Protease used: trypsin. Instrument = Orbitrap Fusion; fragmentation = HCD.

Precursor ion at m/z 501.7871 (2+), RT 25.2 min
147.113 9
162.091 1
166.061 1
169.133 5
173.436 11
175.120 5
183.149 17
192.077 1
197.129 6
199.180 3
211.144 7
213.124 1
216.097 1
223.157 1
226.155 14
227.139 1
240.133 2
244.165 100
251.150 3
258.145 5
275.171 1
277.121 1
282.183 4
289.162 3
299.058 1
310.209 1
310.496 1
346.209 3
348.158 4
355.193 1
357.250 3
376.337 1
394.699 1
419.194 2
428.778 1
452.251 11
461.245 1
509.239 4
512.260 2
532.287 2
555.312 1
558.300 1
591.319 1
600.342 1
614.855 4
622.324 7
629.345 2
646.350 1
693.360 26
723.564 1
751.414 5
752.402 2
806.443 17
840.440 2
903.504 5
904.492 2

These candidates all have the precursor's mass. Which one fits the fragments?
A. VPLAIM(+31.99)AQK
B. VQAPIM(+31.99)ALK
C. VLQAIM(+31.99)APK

Candidate A. Count the b and y ions that match: 11 for A, 3 for B and 5 for C.

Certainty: 0.90
Ion assignments: [(147.113, "y1"), (169.133, "a2"), (197.129, "b2"), (258.145, "y2-17"), (275.171, "y2"), (282.183, "internal PLA"), (310.209, "b3"), (346.209, "y3"), (348.158, "internal AIM(+31.99)"), (419.194, "internal AIM(+31.99)A"), (452.251, "y8^2"), (461.245, "internal LAIM(+31.99)"), (509.239, "y4"), (622.324, "y5"), (693.360, "y6"), (806.443, "y7"), (903.504, "y8")]